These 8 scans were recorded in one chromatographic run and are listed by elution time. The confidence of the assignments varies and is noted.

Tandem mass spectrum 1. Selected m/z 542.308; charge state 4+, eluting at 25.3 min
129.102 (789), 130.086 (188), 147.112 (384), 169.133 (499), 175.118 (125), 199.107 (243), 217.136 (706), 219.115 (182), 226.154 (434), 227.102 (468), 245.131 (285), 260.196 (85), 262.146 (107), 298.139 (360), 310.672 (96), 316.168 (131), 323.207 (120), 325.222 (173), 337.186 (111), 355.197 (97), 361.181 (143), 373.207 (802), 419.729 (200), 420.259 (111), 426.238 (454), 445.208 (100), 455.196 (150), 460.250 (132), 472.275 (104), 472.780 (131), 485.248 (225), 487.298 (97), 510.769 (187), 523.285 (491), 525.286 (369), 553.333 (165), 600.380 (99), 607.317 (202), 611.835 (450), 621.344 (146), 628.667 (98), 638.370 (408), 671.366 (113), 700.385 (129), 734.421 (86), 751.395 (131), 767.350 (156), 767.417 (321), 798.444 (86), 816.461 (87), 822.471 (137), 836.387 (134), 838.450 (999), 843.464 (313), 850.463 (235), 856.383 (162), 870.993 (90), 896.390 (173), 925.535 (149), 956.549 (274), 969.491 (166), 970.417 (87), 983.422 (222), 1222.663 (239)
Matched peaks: y_1-H2O 129.10, y_1-NH3 130.09, y_1 147.11, b_2 226.15, b_5++ 262.15, internal-PEA 298.14, b_6++ 310.67, internal-PPK 323.21, internal-PKV 325.22, b_3-H2O 337.19, b_3 355.20, y_3 373.21, internal-PPPK 420.26, b_4 426.24, y_4 472.28, b_9++ 472.78, b_5 523.29, y_5-H2O 553.33, y_11++ 611.84, b_12++ 621.34, y_6 700.39, b_15++ 798.44, y_15++ 822.47, y_16++ 870.99, y_8 925.54, y_11 1222.66
Match: KPEAPPPKVPEAPKEVVPEK
Posterior probability: 98%
Share of listed intensity explained: 43%; Protein match: Titin (TTN, Q8WZ42); Neutral mass: 2165.203 Da; Residues whose order the peaks leave open: K1-P2, P7-V9, P10-A12, P13-K14, P18-E19

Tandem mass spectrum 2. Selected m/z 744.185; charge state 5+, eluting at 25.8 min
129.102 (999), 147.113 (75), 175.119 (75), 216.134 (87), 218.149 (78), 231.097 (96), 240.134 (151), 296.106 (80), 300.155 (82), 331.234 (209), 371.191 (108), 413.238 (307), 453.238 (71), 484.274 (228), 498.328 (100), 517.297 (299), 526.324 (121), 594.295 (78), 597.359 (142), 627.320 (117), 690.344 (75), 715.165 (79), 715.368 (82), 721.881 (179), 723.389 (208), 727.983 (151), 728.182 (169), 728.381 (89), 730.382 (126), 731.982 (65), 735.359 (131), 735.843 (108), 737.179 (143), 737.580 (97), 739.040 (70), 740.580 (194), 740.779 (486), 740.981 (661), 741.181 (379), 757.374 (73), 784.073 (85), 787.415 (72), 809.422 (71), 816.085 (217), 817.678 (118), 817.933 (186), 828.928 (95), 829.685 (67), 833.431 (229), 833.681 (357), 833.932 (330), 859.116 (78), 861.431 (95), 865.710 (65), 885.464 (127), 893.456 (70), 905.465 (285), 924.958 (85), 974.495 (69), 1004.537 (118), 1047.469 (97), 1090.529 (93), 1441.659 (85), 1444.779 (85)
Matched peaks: y_1-H2O 129.10, y_1 147.11, a_2 231.10, internal-PSVS 371.19, y_7++ 453.24, b_11-H2O++ 627.32, y_5 690.34, b_13++ 728.38, precursor-H2O^5 740.58, precursor-NH3^5 740.78, precursor-NH3^5 13C 740.98, precursor-NH3^5 13C2 741.18, b_7 757.37, y_21+++ 816.09, b_8 885.46, y_7 905.47, y_15++ 924.96, y_16++ 974.50, y_8 1004.54, y_12 1444.78
Match: EEKPSVSKEEKPSVSKVEM[Oxidation]QPTELVSKEREEK
Posterior probability: 90%
Share of listed intensity explained: 43%; Protein match: Band 4.1-like protein 2 (EPB41L2, O43491); Neutral mass: 3715.889 Da; Residues whose order the peaks leave open: E1-S7, E9-K11, P12-S13, V14-K16, E18-Q20, P21-L24, S26-K27, E28-E31

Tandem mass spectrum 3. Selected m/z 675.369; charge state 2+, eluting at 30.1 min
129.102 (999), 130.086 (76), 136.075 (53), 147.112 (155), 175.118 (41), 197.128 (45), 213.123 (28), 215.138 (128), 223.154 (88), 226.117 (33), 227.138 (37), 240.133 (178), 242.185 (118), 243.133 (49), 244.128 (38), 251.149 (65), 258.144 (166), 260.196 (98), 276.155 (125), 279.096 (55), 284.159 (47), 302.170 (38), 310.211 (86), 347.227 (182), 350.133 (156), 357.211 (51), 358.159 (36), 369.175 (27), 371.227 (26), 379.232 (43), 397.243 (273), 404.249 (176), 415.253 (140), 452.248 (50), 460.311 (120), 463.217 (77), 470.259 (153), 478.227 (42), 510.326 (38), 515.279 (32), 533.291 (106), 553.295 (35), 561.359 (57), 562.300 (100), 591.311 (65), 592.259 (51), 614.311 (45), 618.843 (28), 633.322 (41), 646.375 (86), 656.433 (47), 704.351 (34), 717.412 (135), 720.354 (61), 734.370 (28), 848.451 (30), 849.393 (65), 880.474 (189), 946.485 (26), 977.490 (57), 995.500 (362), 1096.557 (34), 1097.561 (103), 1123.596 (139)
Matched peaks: y_1-H2O 129.10, y_1-NH3 130.09, immonium Y 136.08, y_1 147.11, b_2 227.14, y_2-H2O 258.14, y_2 276.16, internal-DYA 350.13, internal-LKD 357.21, internal-LEK 371.23, y_3 404.25, b_4-H2O 452.25, internal-DYAL 463.22, b_4 470.26, internal-KDYA 478.23, y_4-H2O 515.28, y_4 533.29, y_9-H2O++ 553.30, y_9++ 562.30, y_10++ 618.84, b_5 633.32, y_5 646.38, y_6 717.41, y_7 880.47, b_8 946.49, y_8-H2O 977.49, y_8 995.50, y_9 1123.60
Match: [Acetyl]-ALKDYALEKEK
Posterior probability: 99%
Share of listed intensity explained: 58%; Protein match: DNA replication licensing factor MCM7 (MCM7, P33993); Neutral mass: 1348.723 Da; Residues whose order the peaks leave open: none

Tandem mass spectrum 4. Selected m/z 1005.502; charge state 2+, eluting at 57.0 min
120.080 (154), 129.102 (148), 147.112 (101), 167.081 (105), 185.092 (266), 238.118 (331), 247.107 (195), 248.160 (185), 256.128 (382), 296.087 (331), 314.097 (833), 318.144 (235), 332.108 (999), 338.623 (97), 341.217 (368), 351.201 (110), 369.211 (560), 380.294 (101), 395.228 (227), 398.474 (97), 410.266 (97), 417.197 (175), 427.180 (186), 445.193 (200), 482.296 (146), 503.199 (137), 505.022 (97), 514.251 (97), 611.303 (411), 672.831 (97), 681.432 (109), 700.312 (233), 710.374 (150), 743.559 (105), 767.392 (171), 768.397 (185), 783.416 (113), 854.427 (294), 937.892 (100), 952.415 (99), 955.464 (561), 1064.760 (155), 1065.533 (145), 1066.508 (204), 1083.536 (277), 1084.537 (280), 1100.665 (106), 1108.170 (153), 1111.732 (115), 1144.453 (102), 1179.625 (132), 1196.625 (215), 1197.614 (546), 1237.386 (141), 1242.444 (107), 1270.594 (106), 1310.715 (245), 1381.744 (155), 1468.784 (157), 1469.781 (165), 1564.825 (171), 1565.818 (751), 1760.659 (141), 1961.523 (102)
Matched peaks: immonium F 120.08, y_1-H2O 129.10, y_1 147.11, internal-PS-H2O 167.08, internal-PS 185.09, internal-PSA-H2O 238.12, y_2 248.16, internal-PSA 256.13, b_3-H2O 314.10, b_3 332.11, internal-LPSA 369.21, y_3 395.23, a_4 417.20, b_4-H2O 427.18, b_4 445.19, internal-PSAIL 482.30, y_5 611.30, b_7 700.31, y_6 710.37, y_7 767.39, y_7 13C 768.40, y_8 854.43, y_9 955.46, y_10-H2O 1065.53, y_10-NH3 1066.51, y_10 1083.54, y_10 13C 1084.54, y_11 1196.63, y_15 1564.83, y_15 13C 1565.82
Match: ESDLPSAILQTSGVSEFTK picked at isotope +1
Posterior probability: 65%
Also possible: ESDLPSAILQ[Deamidated]TSGVSEFTK (25%)
Protein match: Cell division cycle 5-like protein (CDC5L, Q99459); Neutral mass: 2008.989 Da (M+1 peak)

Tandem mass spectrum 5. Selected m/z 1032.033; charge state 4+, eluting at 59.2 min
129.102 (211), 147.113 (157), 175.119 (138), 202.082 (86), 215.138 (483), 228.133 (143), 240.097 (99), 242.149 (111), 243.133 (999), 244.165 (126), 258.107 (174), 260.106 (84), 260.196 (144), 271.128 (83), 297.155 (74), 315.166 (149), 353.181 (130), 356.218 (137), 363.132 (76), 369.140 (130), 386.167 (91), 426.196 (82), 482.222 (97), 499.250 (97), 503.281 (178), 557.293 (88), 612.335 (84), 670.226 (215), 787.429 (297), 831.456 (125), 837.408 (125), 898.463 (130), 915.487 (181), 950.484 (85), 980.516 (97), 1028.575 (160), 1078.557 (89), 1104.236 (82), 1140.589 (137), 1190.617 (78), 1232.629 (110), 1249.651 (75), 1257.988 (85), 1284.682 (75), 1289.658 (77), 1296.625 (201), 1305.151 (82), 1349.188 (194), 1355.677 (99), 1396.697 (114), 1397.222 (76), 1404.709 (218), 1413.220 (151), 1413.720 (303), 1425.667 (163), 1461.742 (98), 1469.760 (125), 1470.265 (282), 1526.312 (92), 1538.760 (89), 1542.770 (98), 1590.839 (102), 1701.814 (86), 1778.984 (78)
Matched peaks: y_1-H2O 129.10, y_1 147.11, internal-NS 202.08, a_2 215.14, internal-LN 228.13, internal-QE-H2O 240.10, internal-QL 242.15, b_2 243.13, internal-QE 258.11, internal-MQ 260.11, y_2 260.20, internal-LNS-H2O 297.16, internal-LNS 315.17, b_3 356.22, internal-QEQ 386.17, internal-QEQL 499.25, y_4 503.28, b_5 557.29, y_7 787.43, y_8-NH3 898.46, y_8 915.49, y_9 1028.58, y_21++ 1249.65, y_11 1284.68, y_22-NH3++ 1305.15, y_23++ 1349.19, y_12-NH3 1396.70, y_24-NH3++ 1404.71, y_24++ 1413.22, y_12 1413.72, y_25++ 1469.76, y_25++ 13C 1470.27, y_26++ 1526.31, y_13 1542.77
Match: LELNSMQEQLIQAQNTLKQNEKEEQQLQGNINELK picked at isotope +1
Posterior probability: 90%
Share of listed intensity explained: 65%; Protein match: Early endosome antigen 1 (EEA1, Q15075); Neutral mass: 4124.103 Da (M+1 peak); Residues whose order the peaks leave open: L1-E2, N4-S5, M6-Q9, A13-Q14, N15-K22, G29-I31, N32-E33

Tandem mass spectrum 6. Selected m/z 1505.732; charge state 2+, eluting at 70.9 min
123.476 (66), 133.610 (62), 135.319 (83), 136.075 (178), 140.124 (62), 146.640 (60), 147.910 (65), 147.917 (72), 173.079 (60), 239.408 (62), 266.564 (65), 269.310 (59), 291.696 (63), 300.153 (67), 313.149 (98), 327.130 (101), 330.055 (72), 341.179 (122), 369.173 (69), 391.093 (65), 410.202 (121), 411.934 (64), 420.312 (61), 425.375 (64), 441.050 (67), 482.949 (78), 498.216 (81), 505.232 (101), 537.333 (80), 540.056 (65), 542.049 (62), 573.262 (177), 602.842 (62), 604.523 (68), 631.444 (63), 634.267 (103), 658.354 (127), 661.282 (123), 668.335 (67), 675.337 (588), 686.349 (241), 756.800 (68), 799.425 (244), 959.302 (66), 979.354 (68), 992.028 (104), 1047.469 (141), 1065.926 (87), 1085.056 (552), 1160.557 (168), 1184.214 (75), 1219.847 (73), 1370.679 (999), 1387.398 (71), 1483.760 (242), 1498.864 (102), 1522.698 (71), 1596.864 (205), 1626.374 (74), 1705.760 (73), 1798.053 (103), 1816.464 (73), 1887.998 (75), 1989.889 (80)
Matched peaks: immonium Y 136.08, internal-GLE 300.15, internal-PSQ 313.15, internal-YY 327.13, b_4-H2O 369.17, internal-PPSQ 410.20, b_5-H2O 498.22, y_4 505.23, internal-PPSQY 573.26, b_6-H2O 661.28, y_6 675.34, internal-PPSQYL 686.35, y_9 1047.47, y_19++ 1085.06, y_10 1160.56, y_12 1370.68, y_13 1483.76, y_14 1596.86, y_16 1888.00
Match: ESGLEYYPPSQYLLPILEQDGIENSR
Posterior probability: 90%
Share of listed intensity explained: 55%; Protein match: E3 ubiquitin-protein ligase LRSAM1 (LRSAM1, Q6UWE0); Neutral mass: 3009.449 Da; Residues whose order the peaks leave open: E1-Y7, P8-S10, Q11-Y12, P15-I16, E18-D20, G21-I22, E23-R26

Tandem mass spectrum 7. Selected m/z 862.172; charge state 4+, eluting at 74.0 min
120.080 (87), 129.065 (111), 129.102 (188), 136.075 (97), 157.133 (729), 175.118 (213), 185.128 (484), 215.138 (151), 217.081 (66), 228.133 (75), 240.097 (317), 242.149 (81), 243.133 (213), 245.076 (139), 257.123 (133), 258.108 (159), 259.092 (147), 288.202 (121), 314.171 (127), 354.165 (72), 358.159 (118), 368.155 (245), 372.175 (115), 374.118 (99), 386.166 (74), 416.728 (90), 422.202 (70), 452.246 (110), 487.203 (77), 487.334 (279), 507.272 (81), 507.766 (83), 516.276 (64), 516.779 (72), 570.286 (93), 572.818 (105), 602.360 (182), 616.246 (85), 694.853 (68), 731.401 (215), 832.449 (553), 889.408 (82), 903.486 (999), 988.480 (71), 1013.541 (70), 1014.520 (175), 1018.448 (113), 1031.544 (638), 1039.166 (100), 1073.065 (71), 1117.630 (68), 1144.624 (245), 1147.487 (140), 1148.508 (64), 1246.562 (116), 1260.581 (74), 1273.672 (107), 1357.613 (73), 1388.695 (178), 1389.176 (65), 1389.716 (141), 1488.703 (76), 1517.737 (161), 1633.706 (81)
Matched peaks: a_2 157.13, y_1 175.12, b_2 185.13, internal-LE-CO 215.14, internal-ED-CO 217.08, internal-QV 228.13, internal-EQ-H2O 240.10, internal-LQ 242.15, internal-LE 243.13, internal-ED 245.08, internal-QQ 257.12, internal-EQ 258.11, internal-EE 259.09, y_2 288.20, b_3 314.17, internal-Q[Deamidated]LE-H2O 354.17, internal-VEE 358.16, internal-EQQ-H2O 368.16, internal-Q[Deamidated]LE 372.18, internal-EDE 374.12, internal-EQQ 386.17, y_7++ 416.73, y_8++ 452.25, internal-ELED 487.20, y_4 487.33, y_9-H2O++ 507.27, y_9-NH3++ 507.77, y_9++ 516.28, y_9++ 13C 516.78, b_5 570.29, y_10++ 572.82, y_5 602.36, y_12++ 694.85, y_6 731.40, y_7 832.45, y_8 903.49, y_9-H2O 1013.54, y_9-NH3 1014.52, y_9 1031.54, y_10 1144.62, y_11 1273.67, y_12 1388.70, y_13 1517.74
Match: ALEQQVEEMRTQ[Deamidated]LEELEDELQATEDAKLR
Posterior probability: 80%
Also possible: ALEQQVEEMRTQLEELEDELQATEDAKLR picked at isotope +1 (15%)
Protein match: Myosin-10 (MYH10, P35580); Neutral mass: 3444.659 Da

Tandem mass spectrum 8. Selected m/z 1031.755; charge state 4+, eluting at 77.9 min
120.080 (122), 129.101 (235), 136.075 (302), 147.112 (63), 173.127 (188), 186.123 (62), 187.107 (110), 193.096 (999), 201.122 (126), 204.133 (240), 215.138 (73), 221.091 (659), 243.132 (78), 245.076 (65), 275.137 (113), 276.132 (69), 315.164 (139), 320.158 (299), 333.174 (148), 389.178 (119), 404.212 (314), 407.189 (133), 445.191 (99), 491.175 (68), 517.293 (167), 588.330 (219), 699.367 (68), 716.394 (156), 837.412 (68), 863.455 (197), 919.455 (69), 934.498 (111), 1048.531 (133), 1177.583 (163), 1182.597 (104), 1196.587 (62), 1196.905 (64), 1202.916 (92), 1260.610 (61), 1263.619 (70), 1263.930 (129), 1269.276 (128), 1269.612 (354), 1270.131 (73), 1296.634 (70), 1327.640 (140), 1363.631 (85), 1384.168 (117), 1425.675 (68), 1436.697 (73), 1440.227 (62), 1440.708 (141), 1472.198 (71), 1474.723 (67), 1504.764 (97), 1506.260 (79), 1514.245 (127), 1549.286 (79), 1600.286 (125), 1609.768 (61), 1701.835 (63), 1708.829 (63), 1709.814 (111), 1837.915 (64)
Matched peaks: immonium F 120.08, y_1-H2O 129.10, immonium Y 136.08, y_1 147.11, internal-SL-CO 173.13, y_2-H2O 186.12, y_2-NH3 187.11, a_2 193.10, internal-SL 201.12, y_2 204.13, internal-LE-CO 215.14, b_2 221.09, internal-LE 243.13, internal-ED 245.08, internal-FQ 276.13, y_3-H2O 315.16, b_3 320.16, y_3 333.17, b_4-H2O 389.18, y_4 404.21, b_4 407.19, internal-SLED 445.19, y_5 517.29, y_6 588.33, y_7-NH3 699.37, y_7 716.39, y_8 863.46, y_9 934.50, y_10 1048.53, y_11 1177.58, y_23-NH3++ 1260.61
Match: GYVSLEDYTAFLIDKESENIKSSDEIENAFQALAEGK
Posterior probability: 90%
Share of listed intensity explained: 65%; Protein match: Spectrin alpha chain, erythrocytic 1 (SPTA1, P02549); Neutral mass: 4122.991 Da; Residues whose order the peaks leave open: G1-Y2, L5-I26

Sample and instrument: The sample originates from Homo sapiens. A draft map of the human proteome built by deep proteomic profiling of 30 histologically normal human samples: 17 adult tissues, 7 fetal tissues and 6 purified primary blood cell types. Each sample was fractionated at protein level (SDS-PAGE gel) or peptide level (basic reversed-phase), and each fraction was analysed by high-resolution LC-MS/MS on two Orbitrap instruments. Sample details: clinical group: histologically normal; time: fetal; material: heart; extract: basic reversed-phase peptide fractionation; method: basic reversed-phase fractionation, LTQ Orbitrap Elite; fraction: 13. The proteins underwent trypsin digestion. MS2 fragmentation method: HCD.